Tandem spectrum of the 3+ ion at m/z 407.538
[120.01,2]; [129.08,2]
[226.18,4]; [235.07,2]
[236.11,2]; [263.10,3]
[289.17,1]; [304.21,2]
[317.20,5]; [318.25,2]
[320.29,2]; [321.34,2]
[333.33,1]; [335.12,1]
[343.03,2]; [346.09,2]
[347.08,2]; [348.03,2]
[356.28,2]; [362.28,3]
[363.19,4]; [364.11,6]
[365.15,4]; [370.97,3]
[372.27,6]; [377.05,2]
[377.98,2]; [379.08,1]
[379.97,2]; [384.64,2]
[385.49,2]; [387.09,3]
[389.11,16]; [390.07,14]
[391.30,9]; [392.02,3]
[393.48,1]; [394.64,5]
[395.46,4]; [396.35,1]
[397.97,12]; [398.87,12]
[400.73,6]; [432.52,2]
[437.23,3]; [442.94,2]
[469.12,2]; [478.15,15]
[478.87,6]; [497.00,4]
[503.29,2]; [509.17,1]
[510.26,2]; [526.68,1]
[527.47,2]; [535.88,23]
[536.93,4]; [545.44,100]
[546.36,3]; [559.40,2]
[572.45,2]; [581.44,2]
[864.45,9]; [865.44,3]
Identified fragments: 864.45: y8, 497.00: y9^2+, 545.44: y10^2+, 263.10: b5^2+, 437.23: b4-NH3, 865.44: y8 M+1
Suggested sequence: MPKPADADTFK
Match probability: 99%
Explained intensity: 35%
Bonds covered: 4 of 10
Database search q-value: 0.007
Stretches of unproven order: P4-A5, D6-K11

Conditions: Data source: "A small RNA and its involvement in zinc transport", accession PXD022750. Biological source: Haloferax volcanii. Conditions of this sample: strain: H66; genotype: wild type; material: cells; extract: cytosolic fraction; medium: Hv-Ca medium with uracil; time: exponential phase (OD650 0.6-0.74). Enzyme used for proteolysis: trypsin. Fragment spectra were generated by CID and measured on LTQ Orbitrap Velos. MS2 resolution: low (0.5 m/z tolerance).